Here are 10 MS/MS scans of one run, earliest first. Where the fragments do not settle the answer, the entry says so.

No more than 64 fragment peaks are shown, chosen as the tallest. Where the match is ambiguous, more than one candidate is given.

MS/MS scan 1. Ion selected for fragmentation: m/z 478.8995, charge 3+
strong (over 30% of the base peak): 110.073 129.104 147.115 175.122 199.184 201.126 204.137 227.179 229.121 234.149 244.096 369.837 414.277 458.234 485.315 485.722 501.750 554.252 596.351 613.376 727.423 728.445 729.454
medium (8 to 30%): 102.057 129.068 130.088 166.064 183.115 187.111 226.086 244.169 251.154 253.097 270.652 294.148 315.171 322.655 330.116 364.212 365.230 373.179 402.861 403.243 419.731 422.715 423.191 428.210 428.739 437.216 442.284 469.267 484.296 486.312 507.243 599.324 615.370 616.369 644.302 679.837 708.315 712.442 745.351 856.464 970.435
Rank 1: LDVHN(deam)GEEHLDR - 0.75 / something else - 0.25
Explained peaks: 102.057 immonium E, 110.073 immonium H, 175.122 y1, 201.126 a2, 229.121 b2, 270.652 y4^2+, 369.837 y9^3+, 402.861 y10^3+, 428.210 y7^2+, 485.722 y8^2+, 554.252 y9^2+, 970.435 y8

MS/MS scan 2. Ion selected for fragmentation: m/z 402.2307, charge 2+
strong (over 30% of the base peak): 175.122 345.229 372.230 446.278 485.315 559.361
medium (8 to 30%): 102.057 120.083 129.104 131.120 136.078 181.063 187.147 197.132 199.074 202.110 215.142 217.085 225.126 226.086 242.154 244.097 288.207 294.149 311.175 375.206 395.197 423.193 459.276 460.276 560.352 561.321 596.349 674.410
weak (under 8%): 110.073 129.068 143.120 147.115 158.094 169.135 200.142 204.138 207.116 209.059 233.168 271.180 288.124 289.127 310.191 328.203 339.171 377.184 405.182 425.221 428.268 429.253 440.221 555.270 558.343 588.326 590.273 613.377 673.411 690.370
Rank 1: ENLTGLR with an M+1 precursor - 0.99
Share of listed intensity explained: 49%
Explained peaks: 102.057 a1, 158.094 y1-17, 175.122 y1, 187.147 internal-LT-28, 197.132 internal-LT-18, 215.142 internal-LT, 226.086 b2-18, 244.097 b2, 271.180 y2-17, 288.207 y2, 328.203 y3-17, 339.171 b3-18, 345.229 y3, 428.268 y4-18, 429.253 y4-17, 440.221 b4-18, 446.278 y4, 559.361 y5, 673.411 y6, 674.410 y6 iso1

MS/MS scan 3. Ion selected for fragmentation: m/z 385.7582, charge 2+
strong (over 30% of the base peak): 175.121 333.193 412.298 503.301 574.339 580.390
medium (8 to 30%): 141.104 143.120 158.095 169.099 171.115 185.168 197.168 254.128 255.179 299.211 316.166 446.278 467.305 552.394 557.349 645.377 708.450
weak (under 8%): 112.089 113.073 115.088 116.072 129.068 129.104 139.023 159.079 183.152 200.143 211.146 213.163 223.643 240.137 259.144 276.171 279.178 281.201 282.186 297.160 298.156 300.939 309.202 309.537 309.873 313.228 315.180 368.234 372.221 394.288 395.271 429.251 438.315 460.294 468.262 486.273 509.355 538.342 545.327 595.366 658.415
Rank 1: unassigned

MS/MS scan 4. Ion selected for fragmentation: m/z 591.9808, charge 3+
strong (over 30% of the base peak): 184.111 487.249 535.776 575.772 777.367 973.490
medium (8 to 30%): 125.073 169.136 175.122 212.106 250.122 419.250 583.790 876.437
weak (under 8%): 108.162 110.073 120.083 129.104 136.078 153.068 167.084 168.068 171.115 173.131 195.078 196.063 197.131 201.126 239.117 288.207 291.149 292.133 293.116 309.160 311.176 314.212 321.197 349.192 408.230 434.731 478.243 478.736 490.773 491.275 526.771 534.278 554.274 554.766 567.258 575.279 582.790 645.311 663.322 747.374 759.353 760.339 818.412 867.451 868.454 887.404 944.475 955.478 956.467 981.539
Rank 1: TPYQLTIHATEGSPTR with an M+2 precursor - 0.35 / HSVRQQQTGHHRFR - 0.05 / something else - 0.60
More than one sequence is compatible with the scan.
Explained peaks under the best match: 110.073 immonium H, 136.078 immonium Y, 171.115 a2, 175.122 y1, 747.374 y7, 818.412 y8, 955.478 y9

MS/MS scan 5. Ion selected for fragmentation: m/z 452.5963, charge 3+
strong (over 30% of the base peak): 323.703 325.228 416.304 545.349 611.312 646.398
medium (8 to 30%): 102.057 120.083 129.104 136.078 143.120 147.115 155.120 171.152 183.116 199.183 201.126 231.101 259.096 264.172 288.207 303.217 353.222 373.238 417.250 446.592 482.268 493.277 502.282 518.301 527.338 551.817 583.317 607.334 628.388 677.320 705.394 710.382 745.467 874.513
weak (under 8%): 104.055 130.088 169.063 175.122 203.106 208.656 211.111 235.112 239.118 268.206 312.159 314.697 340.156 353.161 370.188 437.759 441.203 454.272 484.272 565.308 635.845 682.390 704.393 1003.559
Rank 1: GLT(-h2o)VEEVTELRK - 0.85 / something else - 0.15
Share of listed intensity explained: 79% | Protein match: Large ribosomal subunit protein uL10 (rplJ, A0A2R7ZTL2)
Explained peaks: 102.057 immonium E, 129.104 y1-18, 130.088 y1-17, 143.120 a2, 147.115 y1, 155.120 internal-T(-h2o)V-28, 183.116 internal-T(-h2o)V, 201.126 internal-VT, 203.106 internal-TE-28, 208.656 y3^2+, 231.101 internal-TE, 259.096 internal-EE, 264.172 y4-18^2+, 303.217 y2, 312.159 internal-T(-h2o)VE, 314.697 y5-18^2+, 323.703 y5^2+, 325.228 a4, 353.222 b4, 373.238 y6^2+, 416.304 y3, 437.759 y7^2+, 441.203 internal-T(-h2o)VEE, 446.592 prec-18^3+, 454.272 a5, 482.268 b5, 493.277 y8-18^2+, 502.282 y8^2+, 527.338 y4-18, 545.349 y4, 551.817 y9^2+, 583.317 a6, 611.312 b6, 628.388 y5-18, 646.398 y5, 682.390 a7, 710.382 b7, 745.467 y6, 874.513 y7, 1003.559 y8

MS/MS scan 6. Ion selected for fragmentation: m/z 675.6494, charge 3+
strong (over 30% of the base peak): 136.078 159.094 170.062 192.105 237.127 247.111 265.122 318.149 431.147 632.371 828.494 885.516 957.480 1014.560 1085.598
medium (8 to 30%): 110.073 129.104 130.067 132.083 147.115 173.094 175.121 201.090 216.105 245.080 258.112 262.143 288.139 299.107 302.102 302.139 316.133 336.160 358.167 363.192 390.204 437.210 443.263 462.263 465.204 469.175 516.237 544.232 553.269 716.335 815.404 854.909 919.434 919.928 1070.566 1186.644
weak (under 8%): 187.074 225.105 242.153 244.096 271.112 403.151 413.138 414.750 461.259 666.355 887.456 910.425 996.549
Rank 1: WENEEEHIAAVYYNEK with an M+1 precursor - 0.99
Share of listed intensity explained: 25%
Explained peaks: 110.073 immonium H, 129.104 y1-18, 136.078 immonium Y, 147.115 y1, 159.094 immonium W, 242.153 internal-AAV, 288.139 a2, 316.133 b2, 390.204 y3, 469.175 b7-17^2+, 553.269 y4, 716.335 y5, 815.404 y6, 854.909 y14^2+, 910.425 y15-18^2+, 919.434 y15^2+, 919.928 y15^2+ iso1, 957.480 y8, 1070.566 y9

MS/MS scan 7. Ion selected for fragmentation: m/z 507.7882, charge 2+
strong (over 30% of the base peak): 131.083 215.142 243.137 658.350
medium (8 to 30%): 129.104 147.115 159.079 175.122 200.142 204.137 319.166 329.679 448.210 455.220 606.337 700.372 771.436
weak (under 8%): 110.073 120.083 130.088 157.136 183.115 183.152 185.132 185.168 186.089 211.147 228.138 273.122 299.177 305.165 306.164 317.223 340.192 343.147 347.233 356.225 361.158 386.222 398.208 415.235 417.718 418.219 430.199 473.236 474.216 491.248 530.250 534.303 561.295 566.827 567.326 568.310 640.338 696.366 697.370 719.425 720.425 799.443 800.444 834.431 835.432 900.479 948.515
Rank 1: IEIPLEDGK with an M+1 precursor - 0.99
Share of listed intensity explained: 61%
Explained peaks: 129.104 y1-18, 130.088 y1-17, 147.115 y1, 183.152 internal-IP-28, 204.137 y2, 211.147 internal-IP, 215.142 a2, 243.137 b2, 319.166 y3, 329.679 y6^2+, 340.192 internal-EIP, 356.225 b3, 386.222 y7^2+, 430.199 y4-18, 448.210 y4, 455.220 internal-PLED, 561.295 y5, 640.338 y6-18, 658.350 y6, 771.436 y7, 900.479 y8

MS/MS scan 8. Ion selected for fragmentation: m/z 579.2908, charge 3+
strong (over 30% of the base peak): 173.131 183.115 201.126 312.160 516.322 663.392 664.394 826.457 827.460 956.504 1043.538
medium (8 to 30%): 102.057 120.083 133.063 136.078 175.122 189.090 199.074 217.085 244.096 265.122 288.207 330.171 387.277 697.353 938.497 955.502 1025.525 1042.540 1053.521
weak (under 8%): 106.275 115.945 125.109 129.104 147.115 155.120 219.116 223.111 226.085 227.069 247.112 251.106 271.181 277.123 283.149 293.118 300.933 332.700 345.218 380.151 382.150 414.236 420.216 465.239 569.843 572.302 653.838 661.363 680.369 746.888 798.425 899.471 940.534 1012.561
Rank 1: DQVSYMLTHLQSADK - 0.90
Share of listed intensity explained: 11% | Protein match: GNAT family N-acetyltransferase (MX635_02300, A0AAW8R5Z5) | Specificity: one end was not made by the enzyme
Explained peaks: 129.104 y1-18, 136.078 immonium Y, 147.115 y1, 226.085 b2-18, 227.069 b2-17, 244.096 b2, 420.216 y4, 465.239 y12^3+, 572.302 y10^2+, 653.838 y11^2+, 661.363 y6, 697.353 y12^2+, 746.888 y13^2+, 798.425 y7, 899.471 y8, 1012.561 y9

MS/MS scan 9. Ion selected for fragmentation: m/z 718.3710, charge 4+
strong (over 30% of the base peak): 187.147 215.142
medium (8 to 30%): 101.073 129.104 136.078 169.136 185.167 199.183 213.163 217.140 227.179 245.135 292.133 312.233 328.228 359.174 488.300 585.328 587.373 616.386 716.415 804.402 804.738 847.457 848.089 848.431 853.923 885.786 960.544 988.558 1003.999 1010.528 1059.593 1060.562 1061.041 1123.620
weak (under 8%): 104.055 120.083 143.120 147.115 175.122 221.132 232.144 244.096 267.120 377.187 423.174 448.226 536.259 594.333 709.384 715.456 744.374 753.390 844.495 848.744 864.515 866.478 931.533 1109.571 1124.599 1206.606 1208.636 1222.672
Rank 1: TLLMYQIGDKPENYDQLMEVANKR with an M+1 precursor - 0.85 / something else - 0.15
Share of listed intensity explained: 45%
Explained peaks: 101.073 immonium Q, 104.055 immonium M, 136.078 immonium Y, 175.122 y1, 187.147 a2, 215.142 b2, 328.228 b3, 423.174 internal-MYQ, 488.300 y4, 536.259 internal-LMYQ, 587.373 y5, 716.415 y6, 804.402 y20^3+, 804.738 y20^3+ iso1, 847.457 y7, 848.089 y21^3+, 853.923 y14^2+, 885.786 y22^3+, 960.544 y8, 1003.999 y17^2+

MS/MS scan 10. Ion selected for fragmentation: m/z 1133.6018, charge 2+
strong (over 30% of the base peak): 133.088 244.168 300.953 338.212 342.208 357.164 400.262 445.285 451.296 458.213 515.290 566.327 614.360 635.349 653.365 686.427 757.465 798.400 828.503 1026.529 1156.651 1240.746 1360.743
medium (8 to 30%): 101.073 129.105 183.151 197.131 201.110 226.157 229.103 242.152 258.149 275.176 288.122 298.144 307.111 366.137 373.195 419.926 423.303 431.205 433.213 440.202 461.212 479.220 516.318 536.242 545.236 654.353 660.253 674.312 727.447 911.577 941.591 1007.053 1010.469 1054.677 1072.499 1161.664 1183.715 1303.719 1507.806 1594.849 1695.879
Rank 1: LTPMQTSFGFNMLAIVN(deam)GVPK - 0.99
Share of listed intensity explained: 35% | Protein match: DNA gyrase subunit A (gyrA, A0A2R8A4Q2)
Explained peaks: 101.073 immonium Q, 129.105 y1-18, 197.131 b2-18, 226.157 y2-18, 244.168 y2, 357.164 internal-PMQ, 400.262 y4, 458.213 internal-TPMQ, 515.290 y5, 614.360 y6, 727.447 y7, 911.577 y9, 1026.529 y19^2+, 1156.651 y11, 1303.719 y12, 1360.743 y13, 1507.806 y14, 1594.849 y15, 1695.879 y16

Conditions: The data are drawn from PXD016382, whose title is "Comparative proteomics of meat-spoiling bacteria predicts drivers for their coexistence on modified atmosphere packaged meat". The sample: material: bacterial cells; medium: meat simulation medium; time: exponential growth phase. Protease: trypsin. The measurements used Q Exactive HF-X as the mass spectrometer and HCD for fragmentation.